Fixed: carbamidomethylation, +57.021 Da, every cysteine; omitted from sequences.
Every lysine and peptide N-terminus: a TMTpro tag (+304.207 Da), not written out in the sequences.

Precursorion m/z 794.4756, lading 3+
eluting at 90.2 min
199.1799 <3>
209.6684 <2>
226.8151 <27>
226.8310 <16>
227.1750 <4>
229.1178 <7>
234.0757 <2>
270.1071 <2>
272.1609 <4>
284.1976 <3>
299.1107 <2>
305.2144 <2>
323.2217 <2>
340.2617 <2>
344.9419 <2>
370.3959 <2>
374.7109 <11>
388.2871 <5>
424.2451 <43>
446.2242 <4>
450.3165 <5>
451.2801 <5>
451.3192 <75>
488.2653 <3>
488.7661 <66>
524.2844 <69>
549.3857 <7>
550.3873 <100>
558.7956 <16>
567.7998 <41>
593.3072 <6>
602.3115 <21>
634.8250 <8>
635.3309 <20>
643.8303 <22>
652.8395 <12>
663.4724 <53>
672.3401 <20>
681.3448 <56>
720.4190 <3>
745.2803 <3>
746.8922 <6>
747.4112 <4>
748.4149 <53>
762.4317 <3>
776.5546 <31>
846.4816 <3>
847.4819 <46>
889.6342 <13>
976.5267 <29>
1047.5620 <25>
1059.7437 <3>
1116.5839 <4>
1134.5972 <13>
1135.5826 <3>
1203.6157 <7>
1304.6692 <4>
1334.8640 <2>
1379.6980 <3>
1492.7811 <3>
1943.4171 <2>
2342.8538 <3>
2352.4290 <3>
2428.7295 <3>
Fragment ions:
- y1, 451.32
- y2, 550.39
- y3, 663.47
- y4, 776.55
- y5, 889.63
- y7, 1059.74
- y10, 1334.86
- b3, 635.33
- b4, 748.41
- b5, 847.48
- b6, 976.53
- b7, 1047.56
- b8, 1134.60
- b11, 1379.70
- b12, 1492.78
- b8-H2O, 1116.58
- b9-H2O, 1203.62
- b10-H2O, 1304.67
- a4, 720.42
- int. LL-CO, 199.18
- int. LL, 227.18
- int. VE, 229.12
- int. TGL, 272.16
- int. GLL, 284.20
- int. LLL, 340.26
- intact tag, 305.21
Potential peptides:
1. NSEIVEASSTGLLLLVK | almost certain, 99%
Elemental formula: C94[13C]14H187N21[15N]4O33 | Error: -1.0 ppm | Bond coverage: 13 of 16 | From protein: PilZ domain-containing protein (Bd3737, Q6MH26) | Protein positions: 36-52 | Protein's organism: Bdellovibrio bacteriovorus

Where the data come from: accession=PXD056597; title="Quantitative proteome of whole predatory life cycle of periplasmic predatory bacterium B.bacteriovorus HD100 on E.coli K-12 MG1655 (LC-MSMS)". The sample was sourced from Bdellovibrio bacteriovorus HD100. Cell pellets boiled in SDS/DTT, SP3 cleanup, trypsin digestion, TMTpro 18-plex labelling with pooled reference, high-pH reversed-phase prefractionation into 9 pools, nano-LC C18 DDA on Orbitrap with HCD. Sample details: strain: HD100 and K-12 MG1655; material: cell pellet; genotype: wild type; medium: Ca/HEPES buffer. Protein digestion was performed with trypsin. The mass spectrometer used for acquisition was Orbitrap Fusion Lumos.